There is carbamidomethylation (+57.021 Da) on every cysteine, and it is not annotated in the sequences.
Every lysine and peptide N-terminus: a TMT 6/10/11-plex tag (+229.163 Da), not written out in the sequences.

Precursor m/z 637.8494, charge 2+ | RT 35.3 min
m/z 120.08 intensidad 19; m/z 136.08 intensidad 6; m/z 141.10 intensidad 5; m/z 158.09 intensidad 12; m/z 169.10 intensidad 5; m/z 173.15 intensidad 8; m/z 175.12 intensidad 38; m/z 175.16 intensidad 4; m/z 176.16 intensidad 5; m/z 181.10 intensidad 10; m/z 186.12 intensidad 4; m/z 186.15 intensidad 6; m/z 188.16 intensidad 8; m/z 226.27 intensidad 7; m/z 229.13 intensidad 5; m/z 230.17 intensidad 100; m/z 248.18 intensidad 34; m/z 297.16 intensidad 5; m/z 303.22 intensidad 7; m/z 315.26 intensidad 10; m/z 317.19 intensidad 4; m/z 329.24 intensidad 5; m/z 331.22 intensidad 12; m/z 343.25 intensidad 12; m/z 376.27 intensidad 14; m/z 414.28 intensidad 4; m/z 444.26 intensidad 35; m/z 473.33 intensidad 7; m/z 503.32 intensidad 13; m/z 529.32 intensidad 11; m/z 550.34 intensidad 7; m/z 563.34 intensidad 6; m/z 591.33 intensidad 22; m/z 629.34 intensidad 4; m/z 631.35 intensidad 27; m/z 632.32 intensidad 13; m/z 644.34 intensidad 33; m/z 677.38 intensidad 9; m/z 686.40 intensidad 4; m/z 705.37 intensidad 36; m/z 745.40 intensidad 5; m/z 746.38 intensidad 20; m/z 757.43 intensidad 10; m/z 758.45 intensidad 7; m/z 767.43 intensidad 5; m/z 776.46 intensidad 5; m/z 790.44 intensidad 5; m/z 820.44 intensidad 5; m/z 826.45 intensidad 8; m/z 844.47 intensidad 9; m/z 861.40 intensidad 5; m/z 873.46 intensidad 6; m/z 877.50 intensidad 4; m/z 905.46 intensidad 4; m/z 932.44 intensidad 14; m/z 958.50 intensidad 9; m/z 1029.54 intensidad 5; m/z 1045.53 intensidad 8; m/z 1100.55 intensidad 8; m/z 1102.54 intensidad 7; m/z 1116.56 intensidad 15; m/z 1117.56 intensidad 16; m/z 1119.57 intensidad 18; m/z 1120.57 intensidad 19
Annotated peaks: 175.12 y1; 317.19 y3; 631.35 y6; 746.38 y7; 861.40 y8; 932.44 y9; 343.25 b1; 529.32 b3; 644.34 b4; 757.43 b5; 844.47 b6; 958.50 b7; 1029.54 b8; 158.09 y1-NH3; 229.13 y2-NH3; 826.45 b6-H2O; 315.26 a1; 629.34 p-NH3 2+; 230.17 intact tag
Match: LADDLSNAAR
Confidence in the match: 99%
Modified residues: only the fixed ones
Precursor mass error: +1.0 ppm
Intensity explained: 43%
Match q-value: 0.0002
From protein: Magnesium transporter MRS2 homolog, mitochondrial (MRS2, Q9HD23)
Measured neutral mass: 1273.684 Da

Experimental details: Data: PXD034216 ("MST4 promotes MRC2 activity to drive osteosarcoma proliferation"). Biological source: Homo sapiens. Sample conditions: strain: SaOS-2; material: osteosarcoma cells; tmt mix: MST4 overexpression and empty vector control, three replicates each. Digestion enzyme: trypsin. Fragment spectra were generated by HCD and measured on Orbitrap Fusion.